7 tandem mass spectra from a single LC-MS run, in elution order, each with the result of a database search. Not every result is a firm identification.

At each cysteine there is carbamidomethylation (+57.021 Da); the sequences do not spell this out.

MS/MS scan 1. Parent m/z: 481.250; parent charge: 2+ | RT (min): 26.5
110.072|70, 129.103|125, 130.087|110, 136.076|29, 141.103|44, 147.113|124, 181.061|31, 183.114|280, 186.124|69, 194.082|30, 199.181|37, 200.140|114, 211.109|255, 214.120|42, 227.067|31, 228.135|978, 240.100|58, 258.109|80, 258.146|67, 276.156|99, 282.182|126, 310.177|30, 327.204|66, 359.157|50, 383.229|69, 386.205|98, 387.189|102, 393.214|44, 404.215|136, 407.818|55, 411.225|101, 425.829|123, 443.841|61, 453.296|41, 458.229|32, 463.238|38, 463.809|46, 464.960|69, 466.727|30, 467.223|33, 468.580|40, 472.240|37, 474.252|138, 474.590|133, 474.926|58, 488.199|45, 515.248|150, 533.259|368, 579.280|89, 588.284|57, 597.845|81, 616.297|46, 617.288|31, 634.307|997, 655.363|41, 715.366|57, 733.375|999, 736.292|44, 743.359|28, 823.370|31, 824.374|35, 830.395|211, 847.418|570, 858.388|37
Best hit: LNVTEQEK with an M+1 precursor (prob. 90%)
Fragment ions: y1-H2O 129.10 | y1-NH3 130.09 | y1 147.11 | int NV-CO 186.12 | a2 200.14 | b2-NH3 211.11 | int NV 214.12 | b2 228.14 | int EQ-H2O 240.10 | int EQ 258.11 | y2-H2O 258.15 | y2 276.16 | b3-NH3 310.18 | b3 327.20 | int TEQ 359.16 | y3-H2O 386.21 | y3-NH3 387.19 | y3 404.22 | b4-NH3 411.23 | int VTEQ 458.23 | prec-NH3^2+ 472.24 | int TEQE 488.20 | y4-H2O 515.25 | y4 533.26 | y5-H2O 616.30 | y5 634.31 | y6-H2O 715.37 | y6 733.38 | y7-NH3 830.40 | y7 847.42

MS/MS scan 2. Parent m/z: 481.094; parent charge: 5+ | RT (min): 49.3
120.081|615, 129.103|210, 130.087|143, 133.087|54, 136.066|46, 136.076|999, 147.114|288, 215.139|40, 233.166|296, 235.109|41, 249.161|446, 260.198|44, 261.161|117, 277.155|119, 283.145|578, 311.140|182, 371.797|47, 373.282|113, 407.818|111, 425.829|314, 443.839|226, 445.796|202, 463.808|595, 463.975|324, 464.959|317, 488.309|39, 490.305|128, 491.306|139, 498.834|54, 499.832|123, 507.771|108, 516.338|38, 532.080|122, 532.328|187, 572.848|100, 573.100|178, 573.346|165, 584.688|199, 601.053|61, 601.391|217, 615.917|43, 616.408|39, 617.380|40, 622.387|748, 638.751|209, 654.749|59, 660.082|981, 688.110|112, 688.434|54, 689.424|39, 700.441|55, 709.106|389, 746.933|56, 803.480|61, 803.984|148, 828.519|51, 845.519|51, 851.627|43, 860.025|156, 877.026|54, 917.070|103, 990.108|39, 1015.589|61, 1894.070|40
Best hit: IYFLLVRIKIKHM(ox)EIDIIK (prob. 99%)
Fragment ions: imm. F 120.08 | y1-H2O 129.10 | y1-NH3 130.09 | imm. Y 136.08 | y1 147.11 | int FL-CO 233.17 | a2 249.16 | y2 260.20 | int FL 261.16 | b2 277.16 | int YF-CO 283.15 | int YF 311.14 | y3 373.28 | y4 488.31 | y8^2+ 507.77 | y14^3+ 584.69 | y5 601.39 | y15^3+ 622.39 | y16^3+ 660.08 | y17^3+ 709.11

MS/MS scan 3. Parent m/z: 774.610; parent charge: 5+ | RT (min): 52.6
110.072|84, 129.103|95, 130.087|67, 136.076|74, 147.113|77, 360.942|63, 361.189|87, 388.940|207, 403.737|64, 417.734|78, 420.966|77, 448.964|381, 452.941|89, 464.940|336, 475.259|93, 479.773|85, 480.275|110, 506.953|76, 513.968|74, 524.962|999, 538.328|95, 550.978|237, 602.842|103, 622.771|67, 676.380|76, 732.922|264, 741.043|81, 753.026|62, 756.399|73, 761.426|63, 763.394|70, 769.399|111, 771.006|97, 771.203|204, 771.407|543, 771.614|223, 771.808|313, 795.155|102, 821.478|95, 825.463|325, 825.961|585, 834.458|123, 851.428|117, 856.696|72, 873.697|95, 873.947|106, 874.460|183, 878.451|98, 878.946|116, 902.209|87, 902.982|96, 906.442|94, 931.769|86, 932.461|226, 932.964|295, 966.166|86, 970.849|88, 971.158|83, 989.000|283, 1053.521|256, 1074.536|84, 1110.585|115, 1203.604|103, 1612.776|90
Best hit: RLEHQGIKIEFIGQIELYYDRGNHHEFVSLVK with an M+1 precursor (prob. 55%); RLEHQGIKIEFIGQ(deam)IELYYDRGNHHEFVSLVK (prob. 35%)
Fragment ions for the leading candidate: imm. H 110.07 | y1-H2O 129.10 | y1-NH3 130.09 | imm. Y 136.08 | y1 147.11 | b6^2+ 361.19 | b7^2+ 417.73 | y8^2+ 479.77 | y8^2+ 13C 480.28 | b9^2+ 538.33 | b10^2+ 602.84 | b11^2+ 676.38 | b12^2+ 732.92 | b13^2+ 761.43 | y13^2+ 769.40 | prec-NH3^5+ 771.01 | prec-NH3^5+ 13C 771.20 | prec-NH3^5+ 13C2 771.41 | prec-NH3^5+ 13C3 771.61 | y7 821.48 | b14^2+ 825.46 | b14^2+ 13C 825.96 | b7 834.46 | y15^2+ 932.46 | y15^2+ 13C 932.96 | b24^3+ 970.85 | y16^2+ 989.00 | y17^2+ 1053.52

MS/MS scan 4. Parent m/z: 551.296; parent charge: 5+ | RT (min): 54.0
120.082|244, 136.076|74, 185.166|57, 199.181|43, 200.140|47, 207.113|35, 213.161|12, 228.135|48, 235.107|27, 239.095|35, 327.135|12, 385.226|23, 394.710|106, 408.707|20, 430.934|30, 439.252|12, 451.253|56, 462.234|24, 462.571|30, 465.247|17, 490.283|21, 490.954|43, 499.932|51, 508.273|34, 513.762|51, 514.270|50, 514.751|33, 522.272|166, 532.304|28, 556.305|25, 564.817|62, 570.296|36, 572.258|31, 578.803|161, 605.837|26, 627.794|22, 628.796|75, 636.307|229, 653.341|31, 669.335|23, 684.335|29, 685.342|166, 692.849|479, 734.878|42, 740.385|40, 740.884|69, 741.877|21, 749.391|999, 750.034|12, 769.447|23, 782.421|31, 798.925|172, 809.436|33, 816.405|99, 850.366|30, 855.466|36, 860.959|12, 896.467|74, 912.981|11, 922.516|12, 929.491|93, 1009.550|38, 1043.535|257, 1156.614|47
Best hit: FSVRYYLNLVLIDEEERRYFK (prob. 99%)
Fragment ions: imm. F 120.08 | imm. Y 136.08 | int LV-CO 185.17 | int LN-CO 200.14 | a2 207.11 | int LV 213.16 | int LN 228.14 | b2 235.11 | int YY 327.14 | y5^2+ 385.23 | b6^2+ 408.71 | y10^3+ 462.23 | y10^3+ 13C 462.57 | b7^2+ 465.25 | b4 490.28 | y11^3+ 499.93 | b8-NH3^2+ 513.76 | y7^2+ 514.27 | b8^2+ 522.27 | b9-NH3^2+ 570.30 | y9-NH3^2+ 627.79 | y9^2+ 636.31 | b5 653.34 | y10-NH3^2+ 684.34 | y10^2+ 692.85 | y11-H2O^2+ 740.39 | y11-NH3^2+ 740.88 | y11^2+ 749.39 | y5 769.45 | y12^2+ 798.93 | b6 816.41 | y13^2+ 855.47 | b7 929.49 | b8 1043.54 | b9 1156.61

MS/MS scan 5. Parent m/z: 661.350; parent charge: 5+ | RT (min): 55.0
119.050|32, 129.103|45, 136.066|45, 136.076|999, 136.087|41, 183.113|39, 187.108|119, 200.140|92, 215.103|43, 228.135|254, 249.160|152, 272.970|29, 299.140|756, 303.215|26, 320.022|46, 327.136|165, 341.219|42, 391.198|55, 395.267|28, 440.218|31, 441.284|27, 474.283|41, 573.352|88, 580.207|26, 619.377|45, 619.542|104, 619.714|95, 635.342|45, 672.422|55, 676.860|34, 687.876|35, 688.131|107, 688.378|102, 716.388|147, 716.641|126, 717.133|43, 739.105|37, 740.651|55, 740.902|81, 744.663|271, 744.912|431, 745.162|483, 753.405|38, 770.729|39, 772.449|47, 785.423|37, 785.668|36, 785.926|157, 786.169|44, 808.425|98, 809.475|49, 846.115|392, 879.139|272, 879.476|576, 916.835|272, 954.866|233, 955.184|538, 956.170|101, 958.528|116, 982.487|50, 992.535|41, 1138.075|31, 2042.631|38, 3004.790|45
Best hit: YYLN(deam)LVLIDEEERRYFKQQEVVLWR (prob. 50%); YYLNLVLIDEEERRYFKQ(deam)QEVVLWR (prob. 20%); YYLNLVLIDEEERRYFKQQ(deam)EVVLWR (prob. 15%)
Fragment ions for the leading candidate: imm. Y 136.08 | a2 299.14 | b2 327.14 | b3 440.22 | y3 474.28 | y4 573.35 | y5 672.42 | y17^3+ 770.73 | y18^3+ 808.43 | y19^3+ 846.12 | y20^3+ 879.14 | y20^3+ 13C 879.48 | y21^3+ 916.84 | y22^3+ 955.18

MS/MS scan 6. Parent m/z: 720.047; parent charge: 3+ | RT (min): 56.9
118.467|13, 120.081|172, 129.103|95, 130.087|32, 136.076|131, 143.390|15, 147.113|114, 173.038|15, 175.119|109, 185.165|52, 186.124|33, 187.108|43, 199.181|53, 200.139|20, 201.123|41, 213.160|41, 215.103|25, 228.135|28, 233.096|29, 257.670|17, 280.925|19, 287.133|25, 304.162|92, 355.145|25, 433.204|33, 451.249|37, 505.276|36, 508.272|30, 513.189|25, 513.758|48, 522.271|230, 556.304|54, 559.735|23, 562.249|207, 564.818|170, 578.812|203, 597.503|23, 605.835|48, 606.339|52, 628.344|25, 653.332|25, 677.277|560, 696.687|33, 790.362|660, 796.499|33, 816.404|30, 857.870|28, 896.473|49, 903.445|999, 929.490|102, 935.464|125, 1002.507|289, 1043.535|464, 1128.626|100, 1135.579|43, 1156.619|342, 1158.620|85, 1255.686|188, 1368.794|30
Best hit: FSVRYYLNLVLIDEEER (prob. 99%)
Fragment ions: imm. F 120.08 | imm. Y 136.08 | y1 175.12 | int LV-CO 185.17 | int SV 187.11 | int LN-CO 200.14 | int LV 213.16 | int LN 228.14 | y2-NH3 287.13 | y2 304.16 | y3 433.20 | b8-NH3^2+ 513.76 | b8^2+ 522.27 | y4 562.25 | b9^2+ 578.81 | b10^2+ 628.34 | y5 677.28 | y6 790.36 | b6 816.40 | y7 903.45 | b7 929.49 | y8 1002.51 | b8 1043.54 | a9 1128.63 | b9 1156.62 | b10 1255.69

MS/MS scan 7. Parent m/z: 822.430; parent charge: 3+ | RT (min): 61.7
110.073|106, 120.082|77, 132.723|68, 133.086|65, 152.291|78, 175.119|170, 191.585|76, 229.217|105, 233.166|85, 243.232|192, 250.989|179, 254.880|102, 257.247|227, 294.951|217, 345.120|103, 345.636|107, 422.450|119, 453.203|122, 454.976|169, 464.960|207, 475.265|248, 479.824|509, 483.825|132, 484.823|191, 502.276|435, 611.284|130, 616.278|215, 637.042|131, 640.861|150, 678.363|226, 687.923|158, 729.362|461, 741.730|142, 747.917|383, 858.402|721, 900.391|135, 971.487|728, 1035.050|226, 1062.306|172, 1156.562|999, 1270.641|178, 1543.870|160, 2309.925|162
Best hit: LEHQGIKIEFIGQ(deam)IELYYDR (prob. 45%); LEHQ(deam)GIKIEFIGQIELYYDR (prob. 25%); LEHQGIKIEFIGQIELYYDR with an M+1 precursor (prob. 15%)
Fragment ions for the leading candidate: imm. H 110.07 | imm. F 120.08 | y1 175.12 | y4 616.28 | b6 678.36 | y5 729.36 | b13^2+ 747.92 | y6 858.40 | y7 971.49 | y17-NH3^2+ 1035.05 | y10 1270.64

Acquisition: Material from Homo sapiens was analysed. Peptides were generated by digestion with trypsin. The peptide ions were fragmented by HCD.